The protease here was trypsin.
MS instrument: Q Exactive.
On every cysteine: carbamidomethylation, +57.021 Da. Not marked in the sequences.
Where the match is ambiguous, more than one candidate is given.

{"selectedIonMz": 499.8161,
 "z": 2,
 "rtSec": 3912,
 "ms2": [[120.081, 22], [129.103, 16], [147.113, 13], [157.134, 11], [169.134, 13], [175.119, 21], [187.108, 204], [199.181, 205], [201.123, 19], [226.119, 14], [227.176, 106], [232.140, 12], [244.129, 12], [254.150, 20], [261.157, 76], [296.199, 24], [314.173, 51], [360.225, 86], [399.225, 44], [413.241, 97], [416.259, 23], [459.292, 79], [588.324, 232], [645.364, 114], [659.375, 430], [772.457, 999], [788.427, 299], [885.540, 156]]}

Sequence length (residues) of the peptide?
It has 9 residues.

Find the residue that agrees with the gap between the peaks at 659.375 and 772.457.
A residue mass of 113.084, that of leucine or isoleucine (L/I), matches the observed gap of 113.082.

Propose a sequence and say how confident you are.
IIIAEVVNK 99%

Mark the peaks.
| m/z | ion |
|---|---|
| 129.103 | y1-H2O |
| 147.113 | y1 |
| 199.181 | a2 |
| 227.176 | b2 |
| 244.129 | y2-NH3 |
| 261.157 | y2 |
| 314.173 | internal IAE |
| 360.225 | y3 |
| 399.225 | internal AEVV |
| 413.241 | internal IAEV |
| 459.292 | y4 |
| 659.375 | y6 |
| 772.457 | y7 |
| 885.540 | y8 |

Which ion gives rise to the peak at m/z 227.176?
For m/z 227.176, the assignment is b2: the first 2 residues (II), charge 1+.